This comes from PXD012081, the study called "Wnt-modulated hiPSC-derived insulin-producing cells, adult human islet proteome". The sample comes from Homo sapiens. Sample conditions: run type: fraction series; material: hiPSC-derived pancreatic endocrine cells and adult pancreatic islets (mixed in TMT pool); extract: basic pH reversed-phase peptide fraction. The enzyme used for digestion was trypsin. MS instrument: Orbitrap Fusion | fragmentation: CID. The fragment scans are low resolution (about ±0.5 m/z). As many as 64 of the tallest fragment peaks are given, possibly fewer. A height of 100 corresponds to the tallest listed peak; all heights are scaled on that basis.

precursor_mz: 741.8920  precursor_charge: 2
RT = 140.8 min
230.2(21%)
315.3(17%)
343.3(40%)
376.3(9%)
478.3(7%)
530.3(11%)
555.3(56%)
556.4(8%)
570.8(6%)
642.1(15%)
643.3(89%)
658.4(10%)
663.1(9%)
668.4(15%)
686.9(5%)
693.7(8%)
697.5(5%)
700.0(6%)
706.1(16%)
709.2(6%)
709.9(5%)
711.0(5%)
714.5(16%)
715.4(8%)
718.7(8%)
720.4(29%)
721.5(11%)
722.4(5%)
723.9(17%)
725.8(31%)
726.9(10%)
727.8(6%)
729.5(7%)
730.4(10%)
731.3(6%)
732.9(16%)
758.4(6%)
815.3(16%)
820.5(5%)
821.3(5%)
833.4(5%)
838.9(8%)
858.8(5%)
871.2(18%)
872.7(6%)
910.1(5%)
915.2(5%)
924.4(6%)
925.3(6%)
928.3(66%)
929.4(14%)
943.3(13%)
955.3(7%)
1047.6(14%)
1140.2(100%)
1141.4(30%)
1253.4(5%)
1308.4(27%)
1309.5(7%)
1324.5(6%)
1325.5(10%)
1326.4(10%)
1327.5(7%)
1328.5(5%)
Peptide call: [+229.1629]-LPDIFQSYDR
Assignment confidence: 98%
Competing matches: none found
Chemical formula: C65[13C]4H104N15[15N]O20
Theoretical neutral mass: 1481.7717 Da
Precursor mass error: -1.5 ppm
Explained intensity: 45%
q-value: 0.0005
Observed mass: 1481.769 Da
Order taken from the database: P2-D3, F5-Q6, S7-D9
What each peak is: 928.3 [y7], 1140.2 [y9], 570.8 [y9++], 343.3 [b1], 555.3 [b3], 668.4 [b4], 943.3 [b6], 1308.4 [b9], 315.3 [a1], 815.3 [y6 or b5], 732.9 [parent-H2O++], 556.4 [b3 isotope], 929.4 [y7 isotope], 1141.4 [y9 isotope], 1309.5 [b9 isotope]